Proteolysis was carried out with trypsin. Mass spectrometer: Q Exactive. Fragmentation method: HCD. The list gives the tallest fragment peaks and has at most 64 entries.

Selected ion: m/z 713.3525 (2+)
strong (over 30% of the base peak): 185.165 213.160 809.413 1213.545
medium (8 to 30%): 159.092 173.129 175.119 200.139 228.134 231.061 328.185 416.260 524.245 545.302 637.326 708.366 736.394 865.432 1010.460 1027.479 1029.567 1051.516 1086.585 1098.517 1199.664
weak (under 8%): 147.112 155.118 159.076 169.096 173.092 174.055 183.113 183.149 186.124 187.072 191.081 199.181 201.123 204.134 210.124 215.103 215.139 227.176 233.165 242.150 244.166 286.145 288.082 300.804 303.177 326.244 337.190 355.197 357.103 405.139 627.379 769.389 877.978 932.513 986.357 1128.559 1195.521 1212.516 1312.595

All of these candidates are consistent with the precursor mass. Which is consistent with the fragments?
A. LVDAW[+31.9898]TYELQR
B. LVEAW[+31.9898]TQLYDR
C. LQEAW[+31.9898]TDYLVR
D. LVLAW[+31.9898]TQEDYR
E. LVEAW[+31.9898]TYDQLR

A, that is, LVDAW[+31.9898]TYELQR. Matching the b and y ions to the spectrum gives 11 for A, 4 for B, 3 for C, 5 for D and 6 for E.

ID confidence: very likely, 90%
Assignments: 159.076 internal DA-CO, 159.092 imm(W), 175.119 y1, 185.165 a2, 187.072 internal DA, 213.160 b2, 215.103 internal VD, 242.150 internal LQ, 303.177 y2, 328.185 b3, 405.139 internal DAW[+31.9898], 416.260 y3, 545.302 y4, 708.366 y5, 809.413 y6, 1027.479 y7, 1098.517 y8, 1195.521 y9-H2O, 1213.545 y9